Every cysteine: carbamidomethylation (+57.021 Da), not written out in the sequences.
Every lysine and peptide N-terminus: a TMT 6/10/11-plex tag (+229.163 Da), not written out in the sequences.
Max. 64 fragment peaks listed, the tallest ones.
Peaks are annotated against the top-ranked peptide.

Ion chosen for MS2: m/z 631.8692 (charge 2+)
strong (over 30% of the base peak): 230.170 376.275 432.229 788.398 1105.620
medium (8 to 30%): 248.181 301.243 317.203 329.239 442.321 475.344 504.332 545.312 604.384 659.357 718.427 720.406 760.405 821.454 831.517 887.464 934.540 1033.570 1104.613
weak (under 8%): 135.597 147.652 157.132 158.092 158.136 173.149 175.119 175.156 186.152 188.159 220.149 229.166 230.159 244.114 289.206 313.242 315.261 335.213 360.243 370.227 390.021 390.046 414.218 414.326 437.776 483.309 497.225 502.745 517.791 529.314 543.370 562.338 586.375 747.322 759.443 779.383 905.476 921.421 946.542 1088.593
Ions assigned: 376.275 is y1, 475.344 is y2, 604.384 is y3, 718.427 is y4, 831.517 is y5, 946.542 is y6, 317.203 is b1, 432.229 is b2, 545.312 is b3, 659.357 is b4, 788.398 is b5, 887.464 is b6, 586.375 is y3-H2O, 414.218 is b2-H2O, 289.206 is a1, 760.405 is a5, 230.170 is whole tag
Assignment: SDLNEVK (confident)
Theoretical neutral mass: 1261.7284 Da
Error: -3.6 ppm
Species: Homo sapiens
Residues whose order the peaks leave open: none
Probably co-isolated: VLTSEQK (2+, m/z 631.89): 442.321 is b2, 504.332 is y2, 543.370 is b3, 720.406 is y4, 759.443 is b5, 821.454 is y5, 934.540 is y6

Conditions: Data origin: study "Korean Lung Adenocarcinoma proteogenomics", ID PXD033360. This sample is of Homo sapiens origin. Conditions of this sample: material: lung tissue; clinical group: never-smoker lung adenocarcinoma without EGFR or ALK alteration; extract: tryptic peptides, high-pH reversed-phase fraction, global proteome; fraction: 5. Peptides were generated by digestion with trypsin. Fragment spectra were generated by HCD and measured on Q Exactive.